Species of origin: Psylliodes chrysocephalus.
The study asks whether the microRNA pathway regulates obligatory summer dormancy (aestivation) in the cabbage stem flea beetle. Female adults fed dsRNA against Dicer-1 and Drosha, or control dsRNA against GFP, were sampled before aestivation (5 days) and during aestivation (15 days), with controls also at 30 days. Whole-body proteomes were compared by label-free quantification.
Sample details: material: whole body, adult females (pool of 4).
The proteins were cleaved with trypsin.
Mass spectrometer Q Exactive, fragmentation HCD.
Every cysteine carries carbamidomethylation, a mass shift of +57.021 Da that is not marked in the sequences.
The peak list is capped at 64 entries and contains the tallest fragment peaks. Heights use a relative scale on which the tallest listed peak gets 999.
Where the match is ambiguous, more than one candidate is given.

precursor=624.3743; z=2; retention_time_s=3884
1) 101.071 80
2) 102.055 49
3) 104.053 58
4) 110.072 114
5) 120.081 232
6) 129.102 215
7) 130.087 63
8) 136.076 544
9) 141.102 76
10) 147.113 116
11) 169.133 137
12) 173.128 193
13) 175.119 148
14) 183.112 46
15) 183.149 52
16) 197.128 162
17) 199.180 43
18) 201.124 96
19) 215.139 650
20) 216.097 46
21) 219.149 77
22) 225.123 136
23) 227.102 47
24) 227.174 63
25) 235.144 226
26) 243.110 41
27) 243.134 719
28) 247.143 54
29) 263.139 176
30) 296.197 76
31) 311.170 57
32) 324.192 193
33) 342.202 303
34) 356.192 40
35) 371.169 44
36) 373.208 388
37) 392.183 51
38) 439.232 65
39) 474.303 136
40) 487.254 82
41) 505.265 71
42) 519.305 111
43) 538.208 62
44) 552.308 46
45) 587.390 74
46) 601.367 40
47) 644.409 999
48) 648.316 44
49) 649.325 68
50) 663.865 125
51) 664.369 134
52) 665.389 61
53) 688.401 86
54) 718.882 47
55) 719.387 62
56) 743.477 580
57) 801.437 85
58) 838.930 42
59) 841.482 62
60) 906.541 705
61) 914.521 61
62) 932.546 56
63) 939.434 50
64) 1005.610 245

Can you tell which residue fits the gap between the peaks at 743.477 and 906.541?
The gap equals 163.064 and corresponds to tyrosine (Y), which has a residue mass of 163.063.

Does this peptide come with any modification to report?
No modification to report.

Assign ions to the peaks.
  102.055 a1
  136.076 imm Y
  173.128 internal LS-CO
  175.119 y1
  183.112 internal LS-H2O
  201.124 internal LS
  215.139 a2
  225.123 b2-H2O
  235.144 internal VY-CO
  243.134 b2
  263.139 internal VY
  324.192 b3-H2O
  342.202 b3
  474.303 y4
  487.254 b4-H2O
  505.265 b4
  587.390 y5
  644.409 y6
  743.477 y7
  906.541 y8
  1005.610 y9

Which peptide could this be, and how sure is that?
ELVYVGLSLVR, probability 99%

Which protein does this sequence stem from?
Apolipophorin (PSYICH_LOCUS3168, A0A9P0CET2), residues 387 to 397.